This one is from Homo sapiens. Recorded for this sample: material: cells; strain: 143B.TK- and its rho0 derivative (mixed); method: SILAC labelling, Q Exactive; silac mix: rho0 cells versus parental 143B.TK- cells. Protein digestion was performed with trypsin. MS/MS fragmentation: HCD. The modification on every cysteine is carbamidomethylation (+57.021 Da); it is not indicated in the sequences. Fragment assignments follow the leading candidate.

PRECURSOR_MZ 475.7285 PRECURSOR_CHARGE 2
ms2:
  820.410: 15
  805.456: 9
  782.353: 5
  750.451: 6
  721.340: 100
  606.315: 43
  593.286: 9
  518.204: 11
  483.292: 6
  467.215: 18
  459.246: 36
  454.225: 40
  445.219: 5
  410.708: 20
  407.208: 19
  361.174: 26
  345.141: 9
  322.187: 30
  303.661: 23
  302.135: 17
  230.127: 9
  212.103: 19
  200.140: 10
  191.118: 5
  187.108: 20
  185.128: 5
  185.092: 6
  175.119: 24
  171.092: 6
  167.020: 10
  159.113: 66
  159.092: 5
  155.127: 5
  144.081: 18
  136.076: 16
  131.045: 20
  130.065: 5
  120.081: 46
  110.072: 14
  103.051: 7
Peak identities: 175.119 [y1+], 322.187 [y2+], 459.246 [y3+], 606.315 [y4+], 303.661 [y4++], 721.340 [y5+], 361.174 [y5++], 820.410 [y6+], 410.708 [y6++], 131.045 [b1+], 345.141 [b3+], 212.103 [b2-H2O+], 103.051 [a1+], 467.215 [precursor-NH3++], 110.072 [H immonium], 120.081 [F immonium]
Sequences that fit: {"(+43.01)-SVDFHFR": 0.99}
Modified residues: carbamylation on the N-terminus; Elemental formula: C43H59N13O12; Matched intensity: 59%; Protein: Targeting protein for Xklp2 (TPX2, Q9ULW0); Neutral mass: 949.442 Da; Residues whose order the peaks leave open: none